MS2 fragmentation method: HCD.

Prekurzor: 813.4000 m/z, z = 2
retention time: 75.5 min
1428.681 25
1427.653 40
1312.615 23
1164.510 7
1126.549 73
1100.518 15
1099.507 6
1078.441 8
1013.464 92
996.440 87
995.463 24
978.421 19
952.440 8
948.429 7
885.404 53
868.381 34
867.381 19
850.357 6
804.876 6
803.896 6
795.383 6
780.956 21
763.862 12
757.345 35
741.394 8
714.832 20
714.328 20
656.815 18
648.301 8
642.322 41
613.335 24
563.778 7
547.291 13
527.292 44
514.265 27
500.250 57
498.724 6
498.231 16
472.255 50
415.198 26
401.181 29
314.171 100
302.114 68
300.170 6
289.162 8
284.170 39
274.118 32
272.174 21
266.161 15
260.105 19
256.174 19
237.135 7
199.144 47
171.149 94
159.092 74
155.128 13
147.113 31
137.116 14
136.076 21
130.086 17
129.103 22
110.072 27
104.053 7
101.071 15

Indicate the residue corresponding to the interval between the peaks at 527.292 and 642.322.
Observed difference: 115.030. Matching residue: aspartate (D). Residue mass: 115.027.

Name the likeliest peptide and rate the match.
  VVDWIQQDDGSVHK | 0.99

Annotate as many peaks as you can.
m/z 101.071: imm. Q
m/z 110.072: imm. H
m/z 129.103: y1-H2O
m/z 130.086: y1-NH3
m/z 147.113: y1
m/z 159.092: imm. W
m/z 171.149: a2
m/z 199.144: b2
m/z 237.135: internal-VH
m/z 266.161: y2-H2O
m/z 272.174: internal-WI-CO
m/z 274.118: internal-DW-CO
m/z 284.170: y2
m/z 300.170: internal-WI
m/z 302.114: internal-DW
m/z 314.171: b3
m/z 401.181: internal-VDW
m/z 415.198: internal-DWI
m/z 472.255: a4
m/z 498.231: y9-H2O++
m/z 498.724: y9-NH3++
m/z 500.250: b4
m/z 514.265: internal-VDWI
m/z 527.292: y5
m/z 563.778: y10++
m/z 613.335: b5
m/z 642.322: y6
m/z 648.301: y11-NH3++
m/z 656.815: y11++
m/z 714.328: y12++
m/z 714.832: y12++ M+1
m/z 741.394: b6
m/z 757.345: y7
m/z 763.862: y13++
m/z 804.876: prec-NH3++
m/z 868.381: y8-NH3
m/z 885.404: y8
m/z 995.463: y9-H2O
m/z 996.440: y9-NH3
m/z 1013.464: y9
m/z 1099.507: b9
m/z 1126.549: y10
m/z 1312.615: y11
m/z 1427.653: y12

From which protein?
Protein-glutamine gamma-glutamyltransferase 2 (TGM2, P21980), residues 401 to 414.